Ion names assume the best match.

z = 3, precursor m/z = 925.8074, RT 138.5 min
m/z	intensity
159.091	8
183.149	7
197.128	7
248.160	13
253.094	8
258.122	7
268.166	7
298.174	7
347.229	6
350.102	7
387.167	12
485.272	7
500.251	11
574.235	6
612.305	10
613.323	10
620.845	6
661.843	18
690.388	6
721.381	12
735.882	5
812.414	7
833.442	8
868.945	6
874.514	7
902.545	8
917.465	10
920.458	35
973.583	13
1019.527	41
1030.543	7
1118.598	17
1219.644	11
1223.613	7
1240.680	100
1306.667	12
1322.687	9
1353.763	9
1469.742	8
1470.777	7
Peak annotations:
ion	m/z
y9	1019.527
y8	920.458
b12++	661.843
y10	1118.598
y2	248.160
b9	973.583
y12	1306.667
y11	1219.644
b12	1322.687
b13	1469.742
b8	902.545
b3	298.174
SM[Oxidation]D internal	350.102
b2	197.128
y3	347.229
PTLLQH internal	690.388
Top candidate: VPTLLQHLASM[Oxidation]DFSTVVSEEDLVTK [confident, 99%]
Elemental formula: C122H199N29O42S
Monoisotopic mass: 2774.4048 Da
Share of listed intensity explained: 43%
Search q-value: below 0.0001
Protein's organism: Homo sapiens
Residues whose order the peaks leave open: V1-P2, L4-L8, S10-D12, S18-L22, T24-K25

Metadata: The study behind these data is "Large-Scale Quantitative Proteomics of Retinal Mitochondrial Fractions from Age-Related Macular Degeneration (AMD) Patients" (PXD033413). Sample from Homo sapiens. The sample: material: retinal pigment epithelium, organelle-enriched fraction; clinical group: early AMD (Minnesota Grading System stage 2). The proteins were cleaved with trypsin. These spectra were measured on Orbitrap Fusion Lumos.